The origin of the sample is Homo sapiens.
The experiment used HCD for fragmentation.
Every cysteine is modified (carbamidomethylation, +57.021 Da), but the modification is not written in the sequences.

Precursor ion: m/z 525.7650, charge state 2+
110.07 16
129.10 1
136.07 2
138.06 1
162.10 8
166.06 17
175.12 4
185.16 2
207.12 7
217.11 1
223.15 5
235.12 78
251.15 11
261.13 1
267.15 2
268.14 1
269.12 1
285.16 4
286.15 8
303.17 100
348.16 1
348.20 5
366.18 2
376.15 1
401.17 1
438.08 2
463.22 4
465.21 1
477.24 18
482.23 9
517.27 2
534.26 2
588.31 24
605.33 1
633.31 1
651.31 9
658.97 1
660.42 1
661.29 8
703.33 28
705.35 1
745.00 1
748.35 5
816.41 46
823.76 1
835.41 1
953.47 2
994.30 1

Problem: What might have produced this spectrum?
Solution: PHLDAVDQR (99%)

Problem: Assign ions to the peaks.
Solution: [(110.07, "imm H"), (175.12, "y1"), (207.12, "a2"), (217.11, "b2-H2O"), (223.15, "int HL-CO"), (235.12, "b2"), (251.15, "int HL"), (285.16, "y2-H2O"), (286.15, "y2-NH3"), (303.17, "y2"), (348.20, "b3"), (366.18, "int HLD"), (463.22, "b4"), (477.24, "y8++"), (517.27, "y4"), (534.26, "b5"), (588.31, "y5"), (703.33, "y6"), (748.35, "b7"), (816.41, "y7"), (953.47, "y8")]

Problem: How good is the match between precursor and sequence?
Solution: The theoretical m/z is 525.7700, which gives an error of -9.5 ppm.

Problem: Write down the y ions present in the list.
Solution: y1, y2, y4, y5, y6, y7 and y8.

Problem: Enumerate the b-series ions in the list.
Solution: b2, b3, b4, b5 and b7.

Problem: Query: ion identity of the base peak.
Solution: Ion y2 is the peak at m/z 303.17: the last 2 residues (QR), charge 1+.